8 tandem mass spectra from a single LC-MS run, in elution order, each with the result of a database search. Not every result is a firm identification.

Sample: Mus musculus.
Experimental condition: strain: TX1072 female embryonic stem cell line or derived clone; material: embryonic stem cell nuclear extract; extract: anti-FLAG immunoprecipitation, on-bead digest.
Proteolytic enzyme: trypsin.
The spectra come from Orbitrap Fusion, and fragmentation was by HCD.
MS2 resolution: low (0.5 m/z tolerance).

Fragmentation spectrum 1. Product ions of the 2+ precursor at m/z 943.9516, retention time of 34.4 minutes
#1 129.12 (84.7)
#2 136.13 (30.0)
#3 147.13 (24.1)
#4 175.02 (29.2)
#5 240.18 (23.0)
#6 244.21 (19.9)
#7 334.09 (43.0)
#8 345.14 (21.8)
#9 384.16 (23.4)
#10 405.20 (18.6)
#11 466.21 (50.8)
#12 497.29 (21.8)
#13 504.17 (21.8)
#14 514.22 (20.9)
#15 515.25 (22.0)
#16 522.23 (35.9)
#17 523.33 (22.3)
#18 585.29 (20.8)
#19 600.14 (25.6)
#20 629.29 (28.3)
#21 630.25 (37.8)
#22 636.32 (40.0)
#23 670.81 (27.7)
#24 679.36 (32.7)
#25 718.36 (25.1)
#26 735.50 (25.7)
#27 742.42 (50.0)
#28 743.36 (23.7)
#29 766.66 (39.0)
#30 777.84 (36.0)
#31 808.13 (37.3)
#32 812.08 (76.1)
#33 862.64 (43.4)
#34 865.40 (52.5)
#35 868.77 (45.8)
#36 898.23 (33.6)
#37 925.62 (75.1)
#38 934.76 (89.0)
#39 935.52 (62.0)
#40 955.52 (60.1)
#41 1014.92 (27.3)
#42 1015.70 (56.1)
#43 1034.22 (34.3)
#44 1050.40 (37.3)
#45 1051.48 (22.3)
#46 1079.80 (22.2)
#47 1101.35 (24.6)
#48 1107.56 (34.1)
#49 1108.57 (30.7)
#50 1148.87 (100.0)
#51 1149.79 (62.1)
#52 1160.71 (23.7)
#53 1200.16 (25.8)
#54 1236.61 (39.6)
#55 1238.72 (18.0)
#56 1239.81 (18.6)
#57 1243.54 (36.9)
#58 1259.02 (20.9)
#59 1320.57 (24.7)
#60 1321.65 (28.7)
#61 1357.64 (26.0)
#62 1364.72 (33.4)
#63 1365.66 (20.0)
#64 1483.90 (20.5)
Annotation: 175.02 is y1+ +R | 466.21 is y4+ +GFS | 636.32 is y6+ +AV | 865.40 is y8+ +ND | 1107.56 is y10+ +EL | 1236.61 is y11+ +E | 1364.72 is y12+ +Q | 522.23 is b4+ | 1321.65 is b11+ | 244.21 is y2-H2O+ | 504.17 is b4-H2O+ | 934.76 is precursor-H2O++ | 1365.66 is y12+ isotope
Rank 1: YTKEQEELNDAVGFSR as its M+1 isotope [0.99]

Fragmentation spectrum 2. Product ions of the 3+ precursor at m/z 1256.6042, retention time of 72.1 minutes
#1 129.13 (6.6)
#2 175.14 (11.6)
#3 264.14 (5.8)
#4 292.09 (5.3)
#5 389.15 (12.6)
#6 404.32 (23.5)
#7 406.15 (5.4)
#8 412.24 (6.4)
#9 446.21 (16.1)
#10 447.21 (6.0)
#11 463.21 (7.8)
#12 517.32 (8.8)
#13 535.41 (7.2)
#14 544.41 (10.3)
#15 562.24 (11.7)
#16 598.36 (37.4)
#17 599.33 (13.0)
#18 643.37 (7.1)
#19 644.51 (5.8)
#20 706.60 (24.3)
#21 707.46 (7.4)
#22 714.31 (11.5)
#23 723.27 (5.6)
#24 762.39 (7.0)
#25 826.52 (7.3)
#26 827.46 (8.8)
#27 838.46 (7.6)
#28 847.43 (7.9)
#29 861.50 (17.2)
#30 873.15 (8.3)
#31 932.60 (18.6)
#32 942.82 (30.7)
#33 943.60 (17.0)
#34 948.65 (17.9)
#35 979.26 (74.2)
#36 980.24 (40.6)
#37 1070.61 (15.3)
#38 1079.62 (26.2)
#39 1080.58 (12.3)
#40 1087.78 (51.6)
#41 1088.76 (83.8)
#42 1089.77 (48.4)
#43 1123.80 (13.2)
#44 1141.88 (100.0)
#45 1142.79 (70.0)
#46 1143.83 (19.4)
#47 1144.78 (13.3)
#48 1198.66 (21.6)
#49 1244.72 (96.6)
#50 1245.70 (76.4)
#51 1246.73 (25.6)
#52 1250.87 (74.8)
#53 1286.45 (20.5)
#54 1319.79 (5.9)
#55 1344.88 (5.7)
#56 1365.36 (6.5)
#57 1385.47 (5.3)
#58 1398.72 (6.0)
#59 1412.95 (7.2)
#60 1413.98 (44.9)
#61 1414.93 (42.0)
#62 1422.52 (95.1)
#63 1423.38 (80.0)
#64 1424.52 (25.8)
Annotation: 175.14 is y1+ +R | 544.41 is y4+ +QQL | 643.37 is y5+ +V | 714.31 is y6+ +A | 861.50 is y7+ +F | 932.60 is y8+ +A | 535.41 is y9++ +H | 1198.66 is y10+ +E | 706.60 is y12++ +NV | 873.15 is y15++ +SMD | 1286.45 is y23++ | 412.24 is b5+ | 598.36 is b7+ +GQ[Deamidated] | 762.39 is b15++ | 1250.87 is precursor-H2O+++ | 599.33 is b7+ isotope
Rank 1: GGPAEGQ[Deamidated]LQENDRVAMVNGVSMDNVEHAFAVQQLR [0.35]; else GGPAEGQLQENDRVAMVN[Deamidated]GVSMDNVEHAFAVQQLR [0.30]; else GGPAEGQLQENDRVAMVNGVSMDNVEHAFAVQQLR as its M+1 isotope [0.10]; else GGPAEGQLQENDRVAMVNGVSMDN[Deamidated]VEHAFAVQQLR [0.05]

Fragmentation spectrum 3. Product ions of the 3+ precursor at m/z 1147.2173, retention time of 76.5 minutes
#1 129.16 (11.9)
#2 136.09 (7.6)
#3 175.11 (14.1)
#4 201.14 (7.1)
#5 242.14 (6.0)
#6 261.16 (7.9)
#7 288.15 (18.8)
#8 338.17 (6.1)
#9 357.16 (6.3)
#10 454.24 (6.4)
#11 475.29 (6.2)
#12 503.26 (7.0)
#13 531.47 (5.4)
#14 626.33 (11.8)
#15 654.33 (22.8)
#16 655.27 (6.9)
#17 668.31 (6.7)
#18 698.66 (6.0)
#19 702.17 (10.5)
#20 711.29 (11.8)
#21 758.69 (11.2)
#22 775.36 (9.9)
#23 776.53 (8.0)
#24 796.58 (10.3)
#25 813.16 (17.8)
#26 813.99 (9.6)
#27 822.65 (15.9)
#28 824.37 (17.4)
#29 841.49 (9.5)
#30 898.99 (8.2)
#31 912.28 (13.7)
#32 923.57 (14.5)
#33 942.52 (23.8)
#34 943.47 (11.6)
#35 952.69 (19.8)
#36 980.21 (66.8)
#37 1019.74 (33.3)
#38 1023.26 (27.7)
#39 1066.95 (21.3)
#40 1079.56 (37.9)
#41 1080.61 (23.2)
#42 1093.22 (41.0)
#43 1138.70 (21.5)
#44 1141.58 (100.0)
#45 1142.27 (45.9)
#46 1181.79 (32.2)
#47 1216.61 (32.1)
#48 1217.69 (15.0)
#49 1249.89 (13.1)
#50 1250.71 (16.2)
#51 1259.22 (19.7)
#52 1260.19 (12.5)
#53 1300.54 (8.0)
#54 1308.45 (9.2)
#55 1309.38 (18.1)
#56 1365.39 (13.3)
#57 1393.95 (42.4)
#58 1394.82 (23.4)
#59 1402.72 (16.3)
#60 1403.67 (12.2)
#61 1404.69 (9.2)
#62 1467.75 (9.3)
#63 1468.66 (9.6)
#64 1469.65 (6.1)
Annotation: 175.11 is y1+ +R | 288.15 is y2+ +L | 531.47 is y4+ +NE | 841.49 is y6+ +FY | 942.52 is y7+ +T | 1079.56 is y8+ +H | 1216.61 is y9+ +H | 1402.72 is y10+ +W | 702.17 is y10++ | 758.69 is y11++ +I | 822.65 is y12++ +K | 952.69 is y14++ +ME | 1259.22 is y19++ | 980.21 is y23+++ | 1093.22 is y26+++ +PIE | 261.16 is b2+ +YP | 503.26 is b4+ +IE | 923.57 is b8+ | 1138.70 is b10+ +TN | 711.29 is b12++ +WD[Dehydrated] | 898.99 is b15++ +DME | 1019.74 is b17++ +KI | 1249.89 is b20++ +WHH | 1300.54 is b21++ +T | 824.37 is y6-NH3+ | 475.29 is a4+ | 1141.58 is precursor-H2O+++ | 943.47 is y7+ isotope | 1080.61 is y8+ isotope | 1217.69 is y9+ isotope
Rank 1: YPIEHGIITNWD[Dehydrated]DMEKIWHHTFYNELR [0.45]; else YPIEHGIIT[Dehydrated]NWDDMEKIWHHTFYNELR [0.20]; else YPIEHGIITNWDD[Dehydrated]MEKIWHHTFYNELR [0.10]; else YPIEHGIITNWDDME[Dehydrated]KIWHHTFYNELR [0.10]

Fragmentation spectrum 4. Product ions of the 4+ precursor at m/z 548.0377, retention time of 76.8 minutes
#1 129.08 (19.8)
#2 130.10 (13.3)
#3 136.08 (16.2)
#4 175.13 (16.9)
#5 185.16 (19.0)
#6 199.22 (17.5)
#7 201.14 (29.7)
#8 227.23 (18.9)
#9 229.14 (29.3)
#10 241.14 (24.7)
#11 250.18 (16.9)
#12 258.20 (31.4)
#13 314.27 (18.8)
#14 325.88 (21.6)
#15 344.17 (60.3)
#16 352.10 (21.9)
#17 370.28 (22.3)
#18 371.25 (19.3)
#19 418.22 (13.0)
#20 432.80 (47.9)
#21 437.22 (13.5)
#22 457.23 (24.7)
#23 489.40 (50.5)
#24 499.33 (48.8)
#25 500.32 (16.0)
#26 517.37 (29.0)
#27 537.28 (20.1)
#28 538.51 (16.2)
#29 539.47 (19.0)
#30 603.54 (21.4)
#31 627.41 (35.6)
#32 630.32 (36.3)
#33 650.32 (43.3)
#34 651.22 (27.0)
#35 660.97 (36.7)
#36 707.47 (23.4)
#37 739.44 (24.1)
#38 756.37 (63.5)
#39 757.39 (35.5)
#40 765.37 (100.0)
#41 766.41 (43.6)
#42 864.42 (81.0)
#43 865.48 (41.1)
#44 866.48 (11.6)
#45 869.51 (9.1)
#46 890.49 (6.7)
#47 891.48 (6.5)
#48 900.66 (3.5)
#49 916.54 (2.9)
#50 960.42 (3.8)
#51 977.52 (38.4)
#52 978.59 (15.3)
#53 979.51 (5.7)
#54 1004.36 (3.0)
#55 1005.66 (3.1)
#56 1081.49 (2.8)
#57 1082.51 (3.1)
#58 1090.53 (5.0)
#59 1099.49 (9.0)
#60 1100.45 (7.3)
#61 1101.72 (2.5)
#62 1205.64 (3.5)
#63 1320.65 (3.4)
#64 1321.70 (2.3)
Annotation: 175.13 is y1+ +R | 537.28 is y4+ +D[Dehydrated]HQ | 650.32 is y5+ +L | 325.88 is y5++ | 765.37 is y6+ +D | 864.42 is y7+ +V | 432.80 is y7++ | 977.52 is y8+ +L | 489.40 is y8++ | 1090.53 is y9+ +L | 1205.64 is y10+ +D | 603.54 is y10++ | 1320.65 is y11+ +D | 660.97 is y11++ | 258.20 is b2+ +TR | 499.33 is b4+ +LQ | 250.18 is b4++ | 627.41 is b5+ +Q | 314.27 is b5++ | 756.37 is b6+ +E | 869.51 is b7+ +L | 1099.49 is b9+ +DD | 960.42 is y8-NH3+ | 241.14 is b2-NH3+ | 739.44 is b6-NH3+ | 1081.49 is b9-H2O+ | 1082.51 is b9-NH3+ | 500.32 is b4+ isotope | 757.39 is b6+ isotope | 766.41 is y6+ isotope | 865.48 is y7+ isotope | 978.59 is y8+ isotope | 1100.45 is b9+ isotope | 1321.70 is y11+ isotope
Rank 1: TRLQQELDDLLVDLD[Dehydrated]HQR [0.85]

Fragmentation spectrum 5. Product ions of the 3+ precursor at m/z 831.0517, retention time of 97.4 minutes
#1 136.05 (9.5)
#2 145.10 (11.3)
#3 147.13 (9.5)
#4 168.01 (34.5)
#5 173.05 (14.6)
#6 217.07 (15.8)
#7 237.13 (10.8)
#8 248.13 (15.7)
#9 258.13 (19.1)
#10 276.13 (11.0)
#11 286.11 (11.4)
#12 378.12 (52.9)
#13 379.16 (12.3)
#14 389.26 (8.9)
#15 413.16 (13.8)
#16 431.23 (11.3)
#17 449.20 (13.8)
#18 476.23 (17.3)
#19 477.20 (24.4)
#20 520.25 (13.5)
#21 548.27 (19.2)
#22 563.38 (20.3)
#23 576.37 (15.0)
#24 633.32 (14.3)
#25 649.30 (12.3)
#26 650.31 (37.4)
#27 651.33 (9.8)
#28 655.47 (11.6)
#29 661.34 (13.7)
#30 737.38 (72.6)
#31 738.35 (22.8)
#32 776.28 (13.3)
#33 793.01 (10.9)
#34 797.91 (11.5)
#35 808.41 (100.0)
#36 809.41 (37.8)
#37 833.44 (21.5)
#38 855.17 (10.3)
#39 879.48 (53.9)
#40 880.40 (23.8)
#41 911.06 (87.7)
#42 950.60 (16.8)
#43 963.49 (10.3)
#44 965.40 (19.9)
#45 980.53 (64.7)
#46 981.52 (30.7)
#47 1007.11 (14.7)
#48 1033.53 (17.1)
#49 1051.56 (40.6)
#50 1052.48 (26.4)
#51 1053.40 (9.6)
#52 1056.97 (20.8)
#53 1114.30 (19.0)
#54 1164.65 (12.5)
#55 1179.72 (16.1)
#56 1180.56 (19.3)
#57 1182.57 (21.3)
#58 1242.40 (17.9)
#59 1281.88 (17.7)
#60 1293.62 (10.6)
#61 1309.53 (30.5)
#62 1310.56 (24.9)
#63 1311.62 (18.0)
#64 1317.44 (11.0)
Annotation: 147.13 is y1+ +K | 276.13 is y2+ +E | 389.26 is y3+ +L | 476.23 is y4+ +S | 563.38 is y5+ +S | 650.31 is y6+ +S | 737.38 is y7+ +S | 808.41 is y8+ +A | 879.48 is y9+ +A | 980.53 is y10+ +T | 1051.56 is y11+ +A | 1309.53 is y13+ +E[Dehydrated]M[Oxidation] | 655.47 is y13++ | 1007.11 is y19++ | 1056.97 is y20++ +V | 217.07 is b2+ +LC | 1182.57 is b10+ | 1293.62 is b11+ +E[Dehydrated] | 965.40 is b18++ | 258.13 is y2-H2O+ | 633.32 is y6-NH3+ | 963.49 is y10-NH3+ | 1033.53 is y11-H2O+ | 797.91 is b14-H2O++ | 833.44 is b15-H2O++ | 1180.56 is y12-H2O+ or y22-H2O++ | 136.05 is imm. Y | 651.33 is y6+ isotope | 738.35 is y7+ isotope | 809.41 is y8+ isotope | 880.40 is y9+ isotope | 981.52 is y10+ isotope | 1052.48 is y11+ isotope | 1310.56 is y13+ isotope
Rank 1: LCYVALDFEQE[Dehydrated]M[Oxidation]ATAASSSSLEK [0.40]; else LCYVALD[Dehydrated]FEQEM[Oxidation]ATAASSSSLEK [0.30]; else LCYVALDFE[Dehydrated]QEM[Oxidation]ATAASSSSLEK [0.10]

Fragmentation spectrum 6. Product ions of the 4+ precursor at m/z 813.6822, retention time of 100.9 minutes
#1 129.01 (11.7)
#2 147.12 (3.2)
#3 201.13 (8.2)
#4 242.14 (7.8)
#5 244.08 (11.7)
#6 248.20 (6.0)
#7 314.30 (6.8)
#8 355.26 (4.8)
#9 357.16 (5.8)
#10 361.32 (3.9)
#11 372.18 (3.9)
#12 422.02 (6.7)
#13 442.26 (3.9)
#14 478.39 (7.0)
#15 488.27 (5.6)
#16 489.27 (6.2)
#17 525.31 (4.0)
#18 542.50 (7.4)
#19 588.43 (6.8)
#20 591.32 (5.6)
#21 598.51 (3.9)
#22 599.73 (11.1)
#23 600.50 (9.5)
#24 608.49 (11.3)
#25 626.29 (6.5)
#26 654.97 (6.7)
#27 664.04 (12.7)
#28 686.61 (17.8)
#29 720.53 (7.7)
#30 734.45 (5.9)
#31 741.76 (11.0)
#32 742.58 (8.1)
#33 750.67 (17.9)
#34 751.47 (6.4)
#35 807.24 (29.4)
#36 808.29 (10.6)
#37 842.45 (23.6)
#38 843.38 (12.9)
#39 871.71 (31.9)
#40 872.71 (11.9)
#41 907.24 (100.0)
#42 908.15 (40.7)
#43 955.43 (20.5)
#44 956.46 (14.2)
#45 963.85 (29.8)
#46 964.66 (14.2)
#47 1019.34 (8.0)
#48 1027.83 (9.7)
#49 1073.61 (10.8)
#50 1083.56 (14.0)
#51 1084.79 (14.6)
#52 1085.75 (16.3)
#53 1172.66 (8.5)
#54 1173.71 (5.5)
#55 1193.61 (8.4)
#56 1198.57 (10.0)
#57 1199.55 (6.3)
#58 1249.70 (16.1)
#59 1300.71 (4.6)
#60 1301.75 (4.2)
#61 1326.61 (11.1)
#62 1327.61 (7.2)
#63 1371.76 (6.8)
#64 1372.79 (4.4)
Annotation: 147.12 is y1+ +K | 248.20 is y2+ +T | 361.32 is y3+ +L | 489.27 is y4+ +Q | 588.43 is y5+ +V | 1073.61 is y9+ | 1172.66 is y10+ +V | 1300.71 is y11+ +Q | 1371.76 is y12+ +A | 686.61 is y12++ | 750.67 is y13++ +Q | 807.24 is y14++ +L | 871.71 is y15++ +E | 907.24 is y16++ +A | 963.85 is y17++ +I | 1027.83 is y18++ +Q | 242.14 is b2+ +KL | 357.16 is b3+ +D | 525.31 is b5+ +GE[Dehydrated] | 626.29 is b6+ +T | 842.45 is b8+ +TD | 955.43 is b9+ +L | 478.39 is b9++ | 1083.56 is b10+ +Q | 542.50 is b10++ | 1198.57 is b11+ +D | 599.73 is b11++ | 1326.61 is b12+ +Q | 664.04 is b12++ | 720.53 is b13++ +I | 129.01 is y1-H2O+ | 843.38 is b8+ isotope | 956.46 is b9+ isotope | 1173.71 is y10+ isotope | 1199.55 is b11+ isotope | 1301.75 is y11+ isotope | 1327.61 is b12+ isotope | 1372.79 is y12+ isotope
Rank 1: KLDGE[Dehydrated]TTDLQDQIAELQAQVDELKVQLTK [0.40]; else KLDGET[Dehydrated]TDLQDQIAELQAQVDELKVQLTK [0.20]; else KLD[Dehydrated]GETTDLQDQIAELQAQVDELKVQLTK [0.10]; else KLDGETTD[Dehydrated]LQDQIAELQAQVDELKVQLTK [0.10]

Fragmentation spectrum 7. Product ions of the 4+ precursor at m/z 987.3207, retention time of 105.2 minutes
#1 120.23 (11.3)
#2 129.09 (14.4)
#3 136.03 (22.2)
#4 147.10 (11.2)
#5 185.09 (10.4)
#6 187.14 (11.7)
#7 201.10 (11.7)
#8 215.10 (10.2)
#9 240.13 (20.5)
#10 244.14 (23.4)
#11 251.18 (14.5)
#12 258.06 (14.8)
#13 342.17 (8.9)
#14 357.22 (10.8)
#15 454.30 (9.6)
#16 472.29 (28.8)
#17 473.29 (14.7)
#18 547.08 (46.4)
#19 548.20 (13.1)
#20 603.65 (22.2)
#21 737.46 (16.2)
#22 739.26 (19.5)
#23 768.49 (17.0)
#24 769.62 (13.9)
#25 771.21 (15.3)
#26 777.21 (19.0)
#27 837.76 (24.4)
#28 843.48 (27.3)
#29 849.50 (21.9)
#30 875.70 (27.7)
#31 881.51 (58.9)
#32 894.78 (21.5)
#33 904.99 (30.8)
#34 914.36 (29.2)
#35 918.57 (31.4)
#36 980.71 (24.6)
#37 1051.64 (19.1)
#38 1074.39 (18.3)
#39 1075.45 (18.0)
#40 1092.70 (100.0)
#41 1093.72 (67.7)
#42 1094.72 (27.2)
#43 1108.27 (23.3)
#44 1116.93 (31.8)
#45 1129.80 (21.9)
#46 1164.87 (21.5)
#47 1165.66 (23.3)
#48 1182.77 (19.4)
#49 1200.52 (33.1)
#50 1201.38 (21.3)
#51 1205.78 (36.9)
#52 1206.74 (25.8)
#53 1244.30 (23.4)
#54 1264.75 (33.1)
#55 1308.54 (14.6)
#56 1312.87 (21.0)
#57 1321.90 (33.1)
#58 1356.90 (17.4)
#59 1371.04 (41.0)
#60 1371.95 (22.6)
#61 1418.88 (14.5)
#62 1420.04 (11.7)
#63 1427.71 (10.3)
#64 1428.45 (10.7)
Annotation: 147.10 is y1+ +K | 244.14 is y2+ +P | 357.22 is y3+ +L | 768.49 is y7+ | 881.51 is y8+ +I | 1092.70 is y10+ +PN | 547.08 is y10++ | 1205.78 is y11+ +L | 603.65 is y11++ | 1418.88 is y14+ +GGV | 251.18 is b2+ +HL | 894.78 is b15++ | 1108.27 is b20++ | 739.26 is b20+++ | 1164.87 is b21++ +I | 843.48 is b23+++ +AQ | 1371.04 is b26++ +GGV | 914.36 is b26+++ | 1427.71 is b27++ +L | 129.09 is y1-H2O+ | 1200.52 is y24++ or b22++ | 1093.72 is y10+ isotope | 1206.74 is y11+ isotope | 1420.04 is y14+ isotope
Rank 1: HLQLAIRNDEELNKLLGGVTIAQGGVLPNIQAVLLPK as its M+1 isotope [0.30]; else HLQLAIRNDEELNKLLGGVTIAQ[Deamidated]GGVLPNIQAVLLPK [0.25]; else HLQLAIRNDEELN[Deamidated]KLLGGVTIAQGGVLPNIQAVLLPK [0.10]; else HLQLAIRN[Deamidated]DEELNKLLGGVTIAQGGVLPNIQAVLLPK [0.10]

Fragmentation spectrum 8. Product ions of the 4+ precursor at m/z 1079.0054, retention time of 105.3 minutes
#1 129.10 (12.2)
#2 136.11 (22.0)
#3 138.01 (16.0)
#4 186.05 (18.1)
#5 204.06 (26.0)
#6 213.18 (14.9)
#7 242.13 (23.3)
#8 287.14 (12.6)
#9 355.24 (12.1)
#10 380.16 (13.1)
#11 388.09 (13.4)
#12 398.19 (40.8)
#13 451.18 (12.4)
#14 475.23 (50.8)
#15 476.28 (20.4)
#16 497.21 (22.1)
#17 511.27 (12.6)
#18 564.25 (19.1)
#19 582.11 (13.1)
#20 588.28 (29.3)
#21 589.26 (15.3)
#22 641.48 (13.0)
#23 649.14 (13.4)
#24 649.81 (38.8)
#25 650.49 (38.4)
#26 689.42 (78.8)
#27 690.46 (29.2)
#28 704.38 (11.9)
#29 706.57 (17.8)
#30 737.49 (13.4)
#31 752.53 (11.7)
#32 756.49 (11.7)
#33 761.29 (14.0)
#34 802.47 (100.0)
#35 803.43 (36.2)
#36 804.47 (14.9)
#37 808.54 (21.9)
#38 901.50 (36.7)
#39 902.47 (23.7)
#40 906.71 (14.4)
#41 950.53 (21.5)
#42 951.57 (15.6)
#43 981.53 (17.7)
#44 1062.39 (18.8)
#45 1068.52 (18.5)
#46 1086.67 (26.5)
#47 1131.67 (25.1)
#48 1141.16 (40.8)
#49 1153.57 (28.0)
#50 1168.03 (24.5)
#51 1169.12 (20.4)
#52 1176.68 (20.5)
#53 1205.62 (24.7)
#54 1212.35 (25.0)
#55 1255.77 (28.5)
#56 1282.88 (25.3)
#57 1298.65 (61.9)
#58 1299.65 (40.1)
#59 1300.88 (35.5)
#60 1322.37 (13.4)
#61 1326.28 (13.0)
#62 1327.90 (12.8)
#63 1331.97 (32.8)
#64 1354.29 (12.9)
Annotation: 475.23 is y4+ | 588.28 is y5+ +I | 689.42 is y6+ +T | 802.47 is y7+ +I | 901.50 is y8+ +V | 1086.67 is y10+ +GQ | 1298.65 is y12+ +PD | 649.81 is y12++ | 706.57 is y13++ +L | 1168.03 is y21++ | 1326.28 is y25++ | 511.27 is b4+ | 287.14 is y2-NH3+ | 564.25 is b5-H2O+ | 136.11 is imm. Y | 476.28 is y4+ isotope | 690.46 is y6+ isotope | 803.43 is y7+ isotope | 902.47 is y8+ isotope | 1299.65 is y12+ isotope
Rank 1: LC[Dioxidation]YVALDFEQEM[Oxidation]ATAASSSSLEKSYELPDGQVITIGNER [0.30]